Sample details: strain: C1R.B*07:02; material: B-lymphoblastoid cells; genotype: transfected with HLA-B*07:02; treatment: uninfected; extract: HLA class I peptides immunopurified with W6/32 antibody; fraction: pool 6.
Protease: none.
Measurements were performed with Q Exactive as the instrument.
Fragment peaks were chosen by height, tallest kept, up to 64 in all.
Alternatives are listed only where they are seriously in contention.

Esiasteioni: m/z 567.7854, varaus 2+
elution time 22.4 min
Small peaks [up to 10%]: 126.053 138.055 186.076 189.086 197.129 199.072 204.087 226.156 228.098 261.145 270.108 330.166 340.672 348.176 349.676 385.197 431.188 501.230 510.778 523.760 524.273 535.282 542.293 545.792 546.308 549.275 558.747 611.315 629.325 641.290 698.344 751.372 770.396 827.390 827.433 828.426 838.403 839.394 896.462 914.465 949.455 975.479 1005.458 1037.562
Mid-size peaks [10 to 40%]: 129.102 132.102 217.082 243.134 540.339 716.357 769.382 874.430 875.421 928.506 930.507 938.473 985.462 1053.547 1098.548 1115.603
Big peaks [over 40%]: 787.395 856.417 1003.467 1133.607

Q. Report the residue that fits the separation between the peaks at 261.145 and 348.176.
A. The residue mass of serine (S) is 87.032, which matches the gap of 87.031.

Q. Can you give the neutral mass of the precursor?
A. Evaluating 2 × (m/z − 1.00728) gives 1133.556 Da.

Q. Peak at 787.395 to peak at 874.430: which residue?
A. Observed difference: 87.035. Matching residue: serine (S). Residue mass: 87.032.

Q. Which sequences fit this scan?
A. KPSTQSSASEL (99%)

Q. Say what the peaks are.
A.
- y1, 132.10
- internal-ST, 189.09
- internal-SE-18, 199.07
- internal-SE, 217.08
- b2, 226.16
- y2-18, 243.13
- y2, 261.15
- y3-18, 330.17
- y3, 348.18
- b7-18(2+), 349.68
- b8-18(2+), 385.20
- internal-PSTQS, 501.23
- b5, 542.29
- b6-18, 611.32
- b6, 629.33
- b7-18, 698.34
- b7, 716.36
- b8-18, 769.38
- b8, 787.40
- b9-18, 856.42
- b9, 874.43
- a10, 975.48
- b10-18, 985.46
- b10, 1003.47

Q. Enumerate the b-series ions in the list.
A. b2, b5, b6, b7, b8, b9 and b10.

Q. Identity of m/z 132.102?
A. Ion y1 is the peak at m/z 132.102: the last residue (L), charge 1+.